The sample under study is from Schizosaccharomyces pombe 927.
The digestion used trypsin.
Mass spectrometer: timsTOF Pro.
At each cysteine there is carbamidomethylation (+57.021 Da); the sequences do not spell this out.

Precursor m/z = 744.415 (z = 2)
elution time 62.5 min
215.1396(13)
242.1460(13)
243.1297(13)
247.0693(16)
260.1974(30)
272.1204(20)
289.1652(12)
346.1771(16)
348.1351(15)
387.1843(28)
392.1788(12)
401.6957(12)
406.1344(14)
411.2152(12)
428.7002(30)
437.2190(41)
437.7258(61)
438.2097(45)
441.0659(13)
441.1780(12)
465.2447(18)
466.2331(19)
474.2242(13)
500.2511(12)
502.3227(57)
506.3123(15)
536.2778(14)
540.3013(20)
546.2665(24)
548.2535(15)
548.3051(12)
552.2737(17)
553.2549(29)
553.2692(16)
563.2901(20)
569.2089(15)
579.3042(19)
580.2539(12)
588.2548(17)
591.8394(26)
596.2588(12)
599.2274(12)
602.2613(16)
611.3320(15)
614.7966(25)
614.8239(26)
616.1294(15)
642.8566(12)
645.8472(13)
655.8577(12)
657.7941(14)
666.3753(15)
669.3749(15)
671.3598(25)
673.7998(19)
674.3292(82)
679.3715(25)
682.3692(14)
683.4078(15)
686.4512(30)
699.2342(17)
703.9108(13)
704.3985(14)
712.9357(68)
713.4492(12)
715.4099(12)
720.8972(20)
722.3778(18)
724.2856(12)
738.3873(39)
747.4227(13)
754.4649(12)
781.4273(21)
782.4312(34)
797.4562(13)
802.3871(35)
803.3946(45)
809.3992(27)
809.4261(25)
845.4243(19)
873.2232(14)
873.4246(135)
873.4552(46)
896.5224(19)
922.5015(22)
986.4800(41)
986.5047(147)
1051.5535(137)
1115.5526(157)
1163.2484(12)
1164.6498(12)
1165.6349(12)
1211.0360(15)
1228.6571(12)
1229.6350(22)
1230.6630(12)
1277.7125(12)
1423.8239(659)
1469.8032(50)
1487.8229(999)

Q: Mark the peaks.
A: 260.1974 [y2], 502.3227 [y4], 686.4512 [y6], 666.3753 [y11^2], 546.2665 [b4], 674.3292 [b5], 802.3871 [b6], 401.6957 [b6^2], 873.4246 [b7], 437.2190 [b7^2], 986.5047 [b8], 1115.5526 [b9], 1228.6571 [b10], 614.8239 [b10^2], 671.3598 [b11^2], 738.3873 [b6-CH4SO], 809.4261 [b7-CH4SO], 428.7002 [b7-NH3^2], 1051.5535 [b9-CH4SO], 845.4243 [a7], 1487.8229 [parent]

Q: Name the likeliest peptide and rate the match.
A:
* RM(+15.99)ELQQAIEIIK 0.99